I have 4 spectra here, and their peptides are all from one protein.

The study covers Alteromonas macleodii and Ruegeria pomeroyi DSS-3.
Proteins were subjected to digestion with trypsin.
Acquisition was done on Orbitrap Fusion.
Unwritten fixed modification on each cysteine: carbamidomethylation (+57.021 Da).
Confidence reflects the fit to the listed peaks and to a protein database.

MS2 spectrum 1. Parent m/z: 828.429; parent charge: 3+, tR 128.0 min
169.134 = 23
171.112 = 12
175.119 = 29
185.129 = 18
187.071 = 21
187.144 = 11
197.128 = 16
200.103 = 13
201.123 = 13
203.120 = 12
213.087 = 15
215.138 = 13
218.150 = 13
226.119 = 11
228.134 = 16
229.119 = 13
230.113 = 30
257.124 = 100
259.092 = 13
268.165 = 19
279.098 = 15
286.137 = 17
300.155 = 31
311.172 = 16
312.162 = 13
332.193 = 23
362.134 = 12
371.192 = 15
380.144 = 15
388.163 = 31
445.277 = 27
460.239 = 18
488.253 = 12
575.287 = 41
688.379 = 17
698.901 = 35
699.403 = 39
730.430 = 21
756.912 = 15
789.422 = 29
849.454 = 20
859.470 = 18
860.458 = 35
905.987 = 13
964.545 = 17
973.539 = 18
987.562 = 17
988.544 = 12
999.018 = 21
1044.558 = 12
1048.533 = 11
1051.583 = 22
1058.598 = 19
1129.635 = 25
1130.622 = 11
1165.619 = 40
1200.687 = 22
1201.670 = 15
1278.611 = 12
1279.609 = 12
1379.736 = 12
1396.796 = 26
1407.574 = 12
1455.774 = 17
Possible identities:
#1 GAQMVDALADDPVAAAKEWVLNAK: highly likely, 90%
Peak annotations: y2-NH3 = 201.123, y2 = 218.150, b3 = 257.124, int. PVA = 268.165, int. VDA = 286.137, int. DAL = 300.155, y3 = 332.193, int. DALA = 371.192, b4 = 388.163, y4 = 445.277, y13++ = 698.901, y13++ isotope = 699.403, y6 = 730.430, y7 = 859.470, y17++ = 905.987, y8 = 987.562, y19++ = 999.018, y9 = 1058.598, y10 = 1129.635, y13 = 1396.796

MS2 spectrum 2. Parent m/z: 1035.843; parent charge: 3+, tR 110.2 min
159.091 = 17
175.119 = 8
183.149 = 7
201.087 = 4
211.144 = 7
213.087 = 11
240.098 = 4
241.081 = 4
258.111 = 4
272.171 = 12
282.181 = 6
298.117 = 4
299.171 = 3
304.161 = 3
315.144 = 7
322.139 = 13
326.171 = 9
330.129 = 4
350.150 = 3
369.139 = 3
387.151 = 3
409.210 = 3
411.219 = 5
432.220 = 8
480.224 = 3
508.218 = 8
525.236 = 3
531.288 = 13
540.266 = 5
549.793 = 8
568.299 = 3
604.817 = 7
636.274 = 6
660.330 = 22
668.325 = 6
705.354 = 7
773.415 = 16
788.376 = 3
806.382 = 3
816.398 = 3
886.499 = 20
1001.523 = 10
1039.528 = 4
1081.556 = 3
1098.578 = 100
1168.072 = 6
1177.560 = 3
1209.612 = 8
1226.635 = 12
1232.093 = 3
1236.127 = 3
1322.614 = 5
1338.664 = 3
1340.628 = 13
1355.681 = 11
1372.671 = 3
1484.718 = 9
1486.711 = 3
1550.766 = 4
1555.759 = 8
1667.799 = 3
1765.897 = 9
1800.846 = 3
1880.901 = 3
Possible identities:
#1 TGYWQGLQDKYPLAEEQPDLIEVQER: almost certain, 99%
Peak annotations: imm W = 159.091, y1 = 175.119, int. PL-CO = 183.149, int. AE = 201.087, int. PL = 211.144, int. PD = 213.087, int. PLA = 282.181, int. QGL = 299.171, y2 = 304.161, int. WQ = 315.144, b3 = 322.139, int. PDL = 326.171, int. AEE = 330.129, int. YW = 350.150, int. EEQ-H2O = 369.139, int. EEQ = 387.151, y3 = 432.220, a4 = 480.224, b4 = 508.218, y4 = 531.288, int. PLAEE = 540.266, y9++ = 549.793, int. PDLIE = 568.299, y10-H2O++ = 604.817, b5 = 636.274, y5 = 660.330, int. PLAEEQ = 668.325, y6 = 773.415, b7-H2O = 788.376, b7 = 806.382, y7 = 886.499, y8 = 1001.523, y9-NH3 = 1081.556, y9 = 1098.578, b10 = 1177.560, y10-NH3 = 1209.612, y10 = 1226.635, b11-H2O = 1322.614, y11-NH3 = 1338.664, b11 = 1340.628, y11 = 1355.681, y12 = 1484.718, b13 = 1550.766, y13 = 1555.759, y15 = 1765.897

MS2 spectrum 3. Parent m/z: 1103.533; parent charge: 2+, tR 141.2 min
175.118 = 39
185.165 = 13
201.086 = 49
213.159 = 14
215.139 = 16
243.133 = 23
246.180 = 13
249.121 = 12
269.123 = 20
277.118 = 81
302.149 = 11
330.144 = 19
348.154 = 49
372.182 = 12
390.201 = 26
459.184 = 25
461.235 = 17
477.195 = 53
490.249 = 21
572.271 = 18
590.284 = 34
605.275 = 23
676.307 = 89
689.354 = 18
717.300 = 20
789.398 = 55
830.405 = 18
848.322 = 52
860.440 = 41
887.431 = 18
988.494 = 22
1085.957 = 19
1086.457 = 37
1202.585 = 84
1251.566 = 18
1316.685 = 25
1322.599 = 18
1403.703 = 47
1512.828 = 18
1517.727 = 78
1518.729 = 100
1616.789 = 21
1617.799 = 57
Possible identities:
#1 EAFELVDSLVDQALADDEVK: highly likely, 90%
Peak annotations: int. LV-CO = 185.165, b2 = 201.086, int. LV = 213.159, int. EL-CO = 215.139, int. EL = 243.133, y2 = 246.180, int. FE-CO = 249.121, int. FE = 277.118, b3-H2O = 330.144, b3 = 348.154, int. FEL = 390.201, b4-H2O = 459.184, int. AFEL = 461.235, b4 = 477.195, y4 = 490.249, b5-H2O = 572.271, b5 = 590.284, y5 = 605.275, y6 = 676.307, b6 = 689.354, y7 = 789.398, y8 = 860.440, y9 = 988.494, y11 = 1202.585, y14 = 1517.727, y14 isotope = 1518.729, y15 = 1616.789

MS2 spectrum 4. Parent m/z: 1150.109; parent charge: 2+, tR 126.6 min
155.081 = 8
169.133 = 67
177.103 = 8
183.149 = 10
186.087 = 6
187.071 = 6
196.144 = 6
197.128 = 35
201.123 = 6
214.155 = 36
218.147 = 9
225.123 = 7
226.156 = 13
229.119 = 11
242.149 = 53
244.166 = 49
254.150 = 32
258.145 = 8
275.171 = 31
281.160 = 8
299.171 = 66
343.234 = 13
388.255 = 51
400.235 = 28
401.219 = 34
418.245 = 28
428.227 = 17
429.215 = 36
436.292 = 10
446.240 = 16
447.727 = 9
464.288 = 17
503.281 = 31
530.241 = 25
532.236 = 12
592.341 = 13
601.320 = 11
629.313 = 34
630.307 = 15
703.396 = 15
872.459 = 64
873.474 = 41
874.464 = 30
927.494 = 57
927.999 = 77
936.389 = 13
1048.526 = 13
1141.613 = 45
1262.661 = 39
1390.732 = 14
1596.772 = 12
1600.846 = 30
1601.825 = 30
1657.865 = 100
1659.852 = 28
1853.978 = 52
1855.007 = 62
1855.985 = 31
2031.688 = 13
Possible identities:
#1 QLGFPVGPIQLTDETSIDLGAK: almost certain, 99%
Peak annotations: int. GP = 155.081, int. PV-CO = 169.133, int. PV = 197.128, y2-NH3 = 201.123, a2 = 214.155, y2 = 218.147, b2-NH3 = 225.123, int. ID = 229.119, b2 = 242.149, int. PVG = 254.150, y3-NH3 = 258.145, y3 = 275.171, b3-H2O = 281.160, b3 = 299.171, y4 = 388.255, int. GFPV = 401.219, a4 = 418.245, b4-H2O = 428.227, b4-NH3 = 429.215, b4 = 446.240, int. PVGPI = 464.288, y5 = 503.281, int. PVGPIQ = 592.341, y7 = 703.396, y18++ = 927.494, y18++ isotope = 927.999, y10 = 1048.526, prec-NH3++ = 1141.613, y12 = 1262.661, y15 = 1600.846, y16 = 1657.865, y18 = 1853.978

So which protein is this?
Fatty oxidation complex, alpha subunit (fabJ-1, Q5LPC8, Ruegeria pomeroyi).

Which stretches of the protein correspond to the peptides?
EAFELVDSLVDQALADDEVK (31-50), GAQMVDALADDPVAAAKEWVLNAK (192-215), QLGFPVGPIQLTDETSIDLGAK (542-563), TGYWQGLQDKYPLAEEQPDLIEVQER (612-637).

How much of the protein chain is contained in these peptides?
covered=92; length=733 residues; coverage=13%